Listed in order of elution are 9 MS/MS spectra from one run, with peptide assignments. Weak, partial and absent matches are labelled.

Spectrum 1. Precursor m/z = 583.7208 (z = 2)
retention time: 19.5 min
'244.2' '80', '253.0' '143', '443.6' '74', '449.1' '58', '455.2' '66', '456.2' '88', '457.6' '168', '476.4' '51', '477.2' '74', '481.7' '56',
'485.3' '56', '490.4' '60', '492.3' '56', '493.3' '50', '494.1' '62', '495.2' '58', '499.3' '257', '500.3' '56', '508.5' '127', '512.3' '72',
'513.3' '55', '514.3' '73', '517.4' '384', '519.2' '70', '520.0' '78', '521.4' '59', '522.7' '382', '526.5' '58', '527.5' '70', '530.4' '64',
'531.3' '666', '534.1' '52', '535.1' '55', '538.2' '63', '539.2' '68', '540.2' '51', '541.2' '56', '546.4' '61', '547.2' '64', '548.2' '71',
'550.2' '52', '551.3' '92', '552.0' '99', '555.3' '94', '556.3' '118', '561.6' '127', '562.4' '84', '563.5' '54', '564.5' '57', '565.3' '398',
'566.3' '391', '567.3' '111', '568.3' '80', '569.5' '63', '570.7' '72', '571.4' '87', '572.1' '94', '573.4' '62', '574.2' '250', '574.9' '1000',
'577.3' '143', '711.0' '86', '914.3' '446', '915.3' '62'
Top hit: no peptide assigned

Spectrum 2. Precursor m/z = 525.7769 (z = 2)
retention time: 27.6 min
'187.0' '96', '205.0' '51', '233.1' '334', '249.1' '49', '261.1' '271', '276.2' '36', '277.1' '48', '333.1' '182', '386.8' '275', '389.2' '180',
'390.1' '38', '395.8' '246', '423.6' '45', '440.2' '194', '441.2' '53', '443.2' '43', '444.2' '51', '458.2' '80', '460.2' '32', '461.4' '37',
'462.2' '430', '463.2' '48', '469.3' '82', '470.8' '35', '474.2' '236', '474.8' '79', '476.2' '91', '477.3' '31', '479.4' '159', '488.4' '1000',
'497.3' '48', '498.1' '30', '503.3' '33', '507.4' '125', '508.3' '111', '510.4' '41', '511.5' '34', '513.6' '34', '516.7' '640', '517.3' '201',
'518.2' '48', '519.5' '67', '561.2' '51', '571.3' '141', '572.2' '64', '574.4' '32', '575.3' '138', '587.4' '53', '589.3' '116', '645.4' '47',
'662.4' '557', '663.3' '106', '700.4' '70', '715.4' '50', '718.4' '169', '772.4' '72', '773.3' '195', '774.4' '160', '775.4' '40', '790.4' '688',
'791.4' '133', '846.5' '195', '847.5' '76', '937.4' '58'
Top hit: LFQSIEKEG
Probability correct: 0.99
Lower-ranked matches: n/a
Modifications: none; Calculated mass: 1049.5393 Da
Peaks accounted for: 187.0: y2-H2O | 205.0: y2 | 233.1: a2 | 261.1: b2 | 333.1: y3 | 386.8: y7-H2O²⁺ | 389.2: b3 | 390.1: b3+i | 395.8: y7²⁺ | 444.2: y4-H2O | 458.2: b4-H2O | 462.2: y4 | 463.2: y4+i | 469.3: y8²⁺ | 476.2: b4 | 477.3: b4+i | 488.4: b8²⁺ | 516.7: precursor-H2O²⁺ | 571.3: b5-H2O | 575.3: y5 | 589.3: b5 | 645.4: y6-NH3 | 662.4: y6 | 663.3: y6+i | 700.4: b6-H2O | 718.4: b6 | 772.4: y7-H2O | 773.3: y7-NH3 | 790.4: y7 | 791.4: y7+i | 846.5: b7 | 847.5: b7+i | 937.4: y8

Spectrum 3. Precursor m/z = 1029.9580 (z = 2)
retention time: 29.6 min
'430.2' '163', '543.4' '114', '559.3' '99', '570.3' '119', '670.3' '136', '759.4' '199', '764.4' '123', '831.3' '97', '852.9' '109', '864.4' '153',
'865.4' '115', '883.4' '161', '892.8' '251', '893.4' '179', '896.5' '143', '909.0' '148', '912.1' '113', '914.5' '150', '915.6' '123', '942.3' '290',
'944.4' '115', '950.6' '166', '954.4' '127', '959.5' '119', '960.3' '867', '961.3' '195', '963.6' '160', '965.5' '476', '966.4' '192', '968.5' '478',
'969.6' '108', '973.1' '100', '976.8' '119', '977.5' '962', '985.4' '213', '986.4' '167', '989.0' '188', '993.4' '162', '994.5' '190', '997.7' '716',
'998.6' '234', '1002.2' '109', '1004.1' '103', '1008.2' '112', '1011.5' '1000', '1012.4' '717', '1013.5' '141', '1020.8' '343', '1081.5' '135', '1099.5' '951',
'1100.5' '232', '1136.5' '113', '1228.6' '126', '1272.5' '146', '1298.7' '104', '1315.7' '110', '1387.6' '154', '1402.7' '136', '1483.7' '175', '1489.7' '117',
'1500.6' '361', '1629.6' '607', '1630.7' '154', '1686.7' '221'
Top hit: GHM(+15.99)DLSSSEPSQDIEGPGLS
Probability correct: 0.90
Lower-ranked matches: n/a
Modifications: oxidation on M3; Calculated mass: 2057.8848 Da
Peaks accounted for: 430.2: y5 | 559.3: y6 | 570.3: b5 | 831.3: b8 | 942.3: b9-H2O | 960.3: b9 | 961.3: b9+i | 977.5: b19²⁺ | 985.4: y10-NH3 | 986.4: y10-NH3+i | 1020.8: precursor-H2O²⁺ | 1081.5: y11-H2O | 1099.5: y11 | 1100.5: y11+i | 1228.6: y12 | 1272.5: b12 | 1315.7: y13 | 1387.6: b13 | 1402.7: y14 | 1489.7: y15 | 1500.6: b14 | 1629.6: b15 | 1630.7: b15+i | 1686.7: b16

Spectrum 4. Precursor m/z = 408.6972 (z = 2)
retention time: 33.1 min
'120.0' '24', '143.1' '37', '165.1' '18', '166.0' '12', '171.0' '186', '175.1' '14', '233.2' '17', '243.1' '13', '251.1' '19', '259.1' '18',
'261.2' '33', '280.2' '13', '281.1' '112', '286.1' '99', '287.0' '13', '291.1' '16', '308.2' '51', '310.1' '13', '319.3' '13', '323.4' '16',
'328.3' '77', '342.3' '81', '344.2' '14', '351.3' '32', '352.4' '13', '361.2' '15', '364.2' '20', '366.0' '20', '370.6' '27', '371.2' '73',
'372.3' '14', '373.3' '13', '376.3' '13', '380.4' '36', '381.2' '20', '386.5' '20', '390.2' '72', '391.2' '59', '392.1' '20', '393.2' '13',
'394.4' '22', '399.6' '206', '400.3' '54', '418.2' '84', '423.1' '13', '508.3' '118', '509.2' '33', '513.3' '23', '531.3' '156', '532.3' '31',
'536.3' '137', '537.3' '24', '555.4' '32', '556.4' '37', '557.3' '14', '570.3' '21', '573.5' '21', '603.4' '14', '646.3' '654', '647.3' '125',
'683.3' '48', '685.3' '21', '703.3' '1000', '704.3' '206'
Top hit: LGDIHFD
Probability correct: 0.99
Lower-ranked matches: n/a
Modifications: none; Calculated mass: 815.3814 Da
Peaks accounted for: 120.0: imm(F) | 143.1: a2 | 171.0: b2 | 281.1: y2 | 286.1: b3 | 342.3: b6²⁺ | 371.2: a4 | 399.6: precursor-H2O²⁺ | 418.2: y3 | 508.3: a5 | 513.3: y4-H2O | 531.3: y4 | 532.3: y4+i | 536.3: b5 | 537.3: b5+i | 646.3: y5 | 647.3: y5+i | 683.3: b6 | 685.3: y6-H2O | 703.3: y6 | 704.3: y6+i

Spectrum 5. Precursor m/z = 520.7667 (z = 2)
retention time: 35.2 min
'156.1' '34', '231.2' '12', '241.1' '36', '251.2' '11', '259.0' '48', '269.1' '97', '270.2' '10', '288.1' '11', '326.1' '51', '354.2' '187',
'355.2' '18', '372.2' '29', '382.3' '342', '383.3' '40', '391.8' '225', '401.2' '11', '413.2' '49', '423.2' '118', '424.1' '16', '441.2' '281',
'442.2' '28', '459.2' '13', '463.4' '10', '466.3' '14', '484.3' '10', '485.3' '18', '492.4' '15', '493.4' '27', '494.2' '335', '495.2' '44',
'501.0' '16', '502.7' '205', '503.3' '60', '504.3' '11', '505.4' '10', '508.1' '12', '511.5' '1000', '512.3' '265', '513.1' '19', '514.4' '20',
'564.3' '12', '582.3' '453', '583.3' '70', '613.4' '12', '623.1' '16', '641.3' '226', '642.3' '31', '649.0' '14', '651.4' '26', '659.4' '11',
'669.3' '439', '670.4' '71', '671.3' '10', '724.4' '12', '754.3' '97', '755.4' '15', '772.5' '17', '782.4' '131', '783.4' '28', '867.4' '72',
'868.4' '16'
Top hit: EELSAELLH
Probability correct: 0.99
Lower-ranked matches: n/a
Modifications: none; Calculated mass: 1039.5186 Da
Peaks accounted for: 156.1: y1 | 241.1: b2-H2O | 259.0: b2 | 269.1: y2 | 354.2: b3-H2O | 355.2: b3-H2O+i | 372.2: b3 | 382.3: y3 | 383.3: y3+i | 391.8: y7²⁺ | 441.2: b4-H2O | 511.5: precursor-H2O²⁺ | 582.3: y5 | 583.3: y5+i | 641.3: b6-H2O | 642.3: b6-H2O+i | 651.4: y6-H2O | 669.3: y6 | 670.4: y6+i | 754.3: b7-H2O | 755.4: b7-H2O+i | 782.4: y7 | 783.4: y7+i | 867.4: b8-H2O | 868.4: b8-H2O+i

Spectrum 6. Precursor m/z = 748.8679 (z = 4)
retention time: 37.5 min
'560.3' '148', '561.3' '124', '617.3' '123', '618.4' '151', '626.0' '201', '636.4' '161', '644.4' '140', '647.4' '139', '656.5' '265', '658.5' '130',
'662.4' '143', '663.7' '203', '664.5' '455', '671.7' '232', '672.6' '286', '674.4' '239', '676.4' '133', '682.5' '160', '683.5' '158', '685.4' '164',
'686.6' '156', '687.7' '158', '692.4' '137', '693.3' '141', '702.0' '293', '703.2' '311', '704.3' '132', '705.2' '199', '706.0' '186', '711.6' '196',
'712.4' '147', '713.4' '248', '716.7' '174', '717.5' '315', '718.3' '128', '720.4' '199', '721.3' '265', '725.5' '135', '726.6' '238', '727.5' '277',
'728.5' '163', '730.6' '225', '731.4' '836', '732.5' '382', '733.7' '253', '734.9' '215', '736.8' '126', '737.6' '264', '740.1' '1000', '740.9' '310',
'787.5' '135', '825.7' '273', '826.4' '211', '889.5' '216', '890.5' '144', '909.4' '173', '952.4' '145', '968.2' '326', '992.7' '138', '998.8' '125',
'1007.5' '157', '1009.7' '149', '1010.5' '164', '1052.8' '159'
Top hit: HEM(+15.99)VAKPPVIC(+57.02)SHFPQDLWAEQDIK with an M+1 precursor
Probability correct: 0.55
Lower-ranked matches: none of these - 0.45
Peaks accounted for: 703.2: y6 | 704.3: y6+i | 825.7: b14²⁺ | 889.5: y7 | 890.5: y7+i

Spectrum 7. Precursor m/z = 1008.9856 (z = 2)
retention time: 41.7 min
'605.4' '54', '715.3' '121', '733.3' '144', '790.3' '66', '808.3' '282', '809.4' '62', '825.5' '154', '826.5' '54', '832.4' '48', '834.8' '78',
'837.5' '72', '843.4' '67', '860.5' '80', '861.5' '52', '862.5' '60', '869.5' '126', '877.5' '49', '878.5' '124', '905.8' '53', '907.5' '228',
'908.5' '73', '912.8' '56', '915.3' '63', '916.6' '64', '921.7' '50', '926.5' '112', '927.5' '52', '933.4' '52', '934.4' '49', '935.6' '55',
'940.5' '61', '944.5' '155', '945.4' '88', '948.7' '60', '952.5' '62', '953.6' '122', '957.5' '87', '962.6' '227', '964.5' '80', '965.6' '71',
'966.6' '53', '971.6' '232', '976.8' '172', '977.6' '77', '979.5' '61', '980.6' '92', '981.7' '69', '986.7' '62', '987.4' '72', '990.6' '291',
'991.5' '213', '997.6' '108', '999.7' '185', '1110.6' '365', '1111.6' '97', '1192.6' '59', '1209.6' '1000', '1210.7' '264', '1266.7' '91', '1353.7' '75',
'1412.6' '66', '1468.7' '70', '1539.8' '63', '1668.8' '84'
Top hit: APLHSVGYTALVGSDAESWG
Probability correct: 0.99
Lower-ranked matches: n/a
Modifications: none; Calculated mass: 2015.9589 Da
Peaks accounted for: 605.4: b6 | 733.3: y7-H2O | 790.3: y8-H2O | 808.3: y8 | 809.4: y8+i | 825.5: b8 | 826.5: b8+i | 878.5: b18²⁺ | 907.5: y9 | 926.5: b9 | 927.5: b9+i | 964.5: y19-H2O²⁺ | 971.6: b19²⁺ | 979.5: b10-H2O | 997.6: b10 | 1110.6: b11 | 1111.6: b11+i | 1192.6: y12 | 1209.6: b12 | 1210.7: b12+i | 1266.7: b13 | 1353.7: b14 | 1412.6: y14 | 1468.7: b15 | 1539.8: b16 | 1668.8: b17

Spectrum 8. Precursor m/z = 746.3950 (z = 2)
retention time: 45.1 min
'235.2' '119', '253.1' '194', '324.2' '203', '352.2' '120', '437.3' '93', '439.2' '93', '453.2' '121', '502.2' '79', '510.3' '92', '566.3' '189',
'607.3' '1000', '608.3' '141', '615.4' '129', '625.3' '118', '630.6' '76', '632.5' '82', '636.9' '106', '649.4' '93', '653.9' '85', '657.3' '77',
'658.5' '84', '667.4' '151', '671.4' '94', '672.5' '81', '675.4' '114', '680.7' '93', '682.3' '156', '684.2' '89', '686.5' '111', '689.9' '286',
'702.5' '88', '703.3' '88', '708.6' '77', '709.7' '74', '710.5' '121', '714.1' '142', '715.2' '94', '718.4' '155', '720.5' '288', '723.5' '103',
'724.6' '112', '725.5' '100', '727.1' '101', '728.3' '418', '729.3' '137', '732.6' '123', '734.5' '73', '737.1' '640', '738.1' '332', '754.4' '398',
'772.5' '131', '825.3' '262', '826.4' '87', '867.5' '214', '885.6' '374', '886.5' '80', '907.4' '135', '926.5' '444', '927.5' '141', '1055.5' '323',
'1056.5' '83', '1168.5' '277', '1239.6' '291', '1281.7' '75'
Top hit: LPILETAFPAGEPH
Probability correct: 0.99
Lower-ranked matches: n/a
Modifications: none; Calculated mass: 1490.7769 Da
Peaks accounted for: 235.2: y2-H2O | 253.1: y2 | 324.2: b3 | 437.3: b4 | 439.2: y4 | 510.3: y5 | 566.3: b5 | 607.3: y6 | 608.3: y6+i | 649.4: b6-H2O | 667.4: b6 | 689.9: y13²⁺ | 710.5: a7 | 720.5: b7-H2O | 737.1: precursor-H2O²⁺ | 754.4: y7 | 825.3: y8 | 826.4: y8+i | 867.5: b8-H2O | 885.6: b8 | 886.5: b8+i | 926.5: y9 | 927.5: y9+i | 1055.5: y10 | 1056.5: y10+i | 1168.5: y11 | 1239.6: b12 | 1281.7: y12

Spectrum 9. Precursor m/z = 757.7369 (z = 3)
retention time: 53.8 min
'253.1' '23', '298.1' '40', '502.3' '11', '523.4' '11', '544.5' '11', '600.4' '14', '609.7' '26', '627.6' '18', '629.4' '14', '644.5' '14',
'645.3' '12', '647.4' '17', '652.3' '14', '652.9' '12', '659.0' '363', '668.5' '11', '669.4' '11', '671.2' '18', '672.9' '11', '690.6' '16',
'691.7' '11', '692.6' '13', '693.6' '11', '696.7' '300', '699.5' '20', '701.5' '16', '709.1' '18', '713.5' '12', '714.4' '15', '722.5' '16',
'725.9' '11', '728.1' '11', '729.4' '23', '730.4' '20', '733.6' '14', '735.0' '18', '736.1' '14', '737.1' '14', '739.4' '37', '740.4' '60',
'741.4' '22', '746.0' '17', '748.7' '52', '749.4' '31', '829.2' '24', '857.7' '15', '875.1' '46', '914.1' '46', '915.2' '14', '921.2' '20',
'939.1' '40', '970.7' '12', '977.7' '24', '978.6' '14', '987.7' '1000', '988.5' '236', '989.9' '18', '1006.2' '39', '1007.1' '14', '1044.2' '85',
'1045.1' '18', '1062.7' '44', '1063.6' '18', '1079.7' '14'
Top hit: LALPGAGIPFWSHHGDAILGLE
Probability correct: 0.99
Lower-ranked matches: n/a
Modifications: none; Calculated mass: 2270.1848 Da
Peaks accounted for: 298.1: b3 | 659.0: y19³⁺ or y12-H2O²⁺ | 696.7: y20³⁺ | 829.2: b16²⁺ | 875.1: y16²⁺ | 939.1: y18²⁺ | 977.7: b19²⁺ | 987.7: y19²⁺ | 1006.2: b20²⁺ | 1044.2: y20²⁺ | 1062.7: b21²⁺

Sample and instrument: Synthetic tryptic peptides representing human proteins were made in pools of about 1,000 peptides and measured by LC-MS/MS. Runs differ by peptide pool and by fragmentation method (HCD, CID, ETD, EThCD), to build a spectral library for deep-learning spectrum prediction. Conditions of this sample: run type: standard; material: synthetic tryptic peptide pool. Which instrument and fragmentation? Orbitrap Fusion ETD and CID. Fragment m/z values are accurate only to about 0.5. The sample consists of synthetic peptides.